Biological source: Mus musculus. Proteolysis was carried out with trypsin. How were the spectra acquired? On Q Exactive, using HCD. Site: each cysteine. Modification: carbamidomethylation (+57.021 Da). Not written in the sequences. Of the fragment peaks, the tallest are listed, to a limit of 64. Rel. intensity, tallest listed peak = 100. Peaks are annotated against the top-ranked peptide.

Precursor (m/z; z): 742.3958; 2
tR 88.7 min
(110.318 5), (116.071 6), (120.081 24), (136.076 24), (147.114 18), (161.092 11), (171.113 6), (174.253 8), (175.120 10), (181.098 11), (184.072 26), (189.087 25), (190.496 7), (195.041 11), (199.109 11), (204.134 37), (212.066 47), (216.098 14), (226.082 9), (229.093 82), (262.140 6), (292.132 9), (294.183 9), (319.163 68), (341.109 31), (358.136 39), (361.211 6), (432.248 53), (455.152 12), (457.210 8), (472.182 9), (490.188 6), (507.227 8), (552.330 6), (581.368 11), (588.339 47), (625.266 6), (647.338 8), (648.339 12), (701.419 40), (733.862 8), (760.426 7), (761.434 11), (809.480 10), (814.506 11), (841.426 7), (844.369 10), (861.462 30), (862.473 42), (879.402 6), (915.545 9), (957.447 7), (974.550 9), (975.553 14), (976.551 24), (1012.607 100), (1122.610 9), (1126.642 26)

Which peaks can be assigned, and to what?
147.114 (y1 +K), 204.134 (y2 +G), 319.163 (y3 +N(deam)), 432.248 (y4 +L), 588.339 (y6 +GV), 701.419 (y7 +L), 814.506 (y8 +L), 915.545 (y9 +T), 1012.607 (y10 +P), 1126.642 (y11 +N), 229.093 (b2 +NN), 358.136 (b3 +E), 472.182 (b4 +N), 212.066 (b2-NH3), 341.109 (b3-NH3), 455.152 (b4-NH3), 171.113 (int(LG)), 181.098 (int(PT-H2O)), 199.109 (int(PT)), 581.368 (int(PTLLGV))

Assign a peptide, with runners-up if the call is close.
{"NNENPTLLGVLN(deam)GK": "99%"}

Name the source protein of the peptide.
1-acyl-sn-glycerol-3-phosphate acyltransferase delta (Agpat4, Q8K4X7), residues 234 to 247.

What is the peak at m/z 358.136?
m/z 358.136 is assigned as b3, that is, the first 3 residues (NNE), charge 1+.

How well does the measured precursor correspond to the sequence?
The m/z calculates to 742.3912, so the error is +6.2 ppm.

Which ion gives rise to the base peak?
The peak at m/z 1012.607 belongs to y10, i.e. the last 10 residues (PTLLGVLNGK), charge 1+.